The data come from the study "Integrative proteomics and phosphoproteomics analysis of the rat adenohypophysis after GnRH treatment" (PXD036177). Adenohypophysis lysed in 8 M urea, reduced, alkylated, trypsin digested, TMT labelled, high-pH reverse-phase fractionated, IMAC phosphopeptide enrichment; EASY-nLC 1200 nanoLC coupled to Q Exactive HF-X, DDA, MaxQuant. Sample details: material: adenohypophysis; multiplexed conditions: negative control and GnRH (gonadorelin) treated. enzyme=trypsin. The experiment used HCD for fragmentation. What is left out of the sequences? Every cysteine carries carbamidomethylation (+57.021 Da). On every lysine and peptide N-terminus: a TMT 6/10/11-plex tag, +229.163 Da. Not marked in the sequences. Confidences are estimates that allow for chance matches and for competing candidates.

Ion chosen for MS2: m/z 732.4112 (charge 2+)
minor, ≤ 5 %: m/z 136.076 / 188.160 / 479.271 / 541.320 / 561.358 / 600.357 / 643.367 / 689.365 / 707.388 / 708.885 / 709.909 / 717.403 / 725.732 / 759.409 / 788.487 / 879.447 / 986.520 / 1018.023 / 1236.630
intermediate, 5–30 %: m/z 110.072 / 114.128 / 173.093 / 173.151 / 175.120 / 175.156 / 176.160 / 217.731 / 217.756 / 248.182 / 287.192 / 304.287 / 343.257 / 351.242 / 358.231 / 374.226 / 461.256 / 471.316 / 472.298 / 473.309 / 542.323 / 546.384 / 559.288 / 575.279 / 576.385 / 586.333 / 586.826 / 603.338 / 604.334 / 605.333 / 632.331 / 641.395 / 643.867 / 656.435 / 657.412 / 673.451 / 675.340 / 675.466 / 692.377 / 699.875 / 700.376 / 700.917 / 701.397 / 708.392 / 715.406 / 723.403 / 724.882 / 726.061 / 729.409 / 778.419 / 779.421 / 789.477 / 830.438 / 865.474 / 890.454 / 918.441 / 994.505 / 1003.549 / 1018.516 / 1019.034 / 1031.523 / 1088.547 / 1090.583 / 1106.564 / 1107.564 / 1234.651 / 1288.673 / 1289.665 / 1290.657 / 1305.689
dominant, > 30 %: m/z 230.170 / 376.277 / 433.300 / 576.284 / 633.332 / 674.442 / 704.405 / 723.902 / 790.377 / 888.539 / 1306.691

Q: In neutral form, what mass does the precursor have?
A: A neutral mass of 1462.808 Da follows from (m/z − 1.00728) × 2.

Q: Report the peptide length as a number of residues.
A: Its length is 10 residues.

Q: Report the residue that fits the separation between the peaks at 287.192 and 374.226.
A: The gap amounts to 87.034; the matching residue is serine (S) at residue mass 87.032.

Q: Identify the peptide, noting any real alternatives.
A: GSSDVDQLGK
Est. probability: 0.99

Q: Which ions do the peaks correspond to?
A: 376.277 y1, 433.300 y2, 546.384 y3, 674.442 y4, 789.477 y5, 888.539 y6, 1003.549 y7, 1090.583 y8, 287.192 b1, 374.226 b2, 461.256 b3, 576.284 b4, 790.377 b6, 918.441 b7, 1031.523 b8, 1088.547 b9, 656.435 y4-H2O, 657.412 y4-NH3, 723.403 p-H2O²⁺, 723.902 p-NH3²⁺, 230.170 cleaved tag

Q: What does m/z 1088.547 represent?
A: At m/z 1088.547 the ion is b9, which denotes the first 9 residues (GSSDVDQLG), charge 1+.

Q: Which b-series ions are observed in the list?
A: b1, b2, b3, b4, b6, b7, b8 and b9.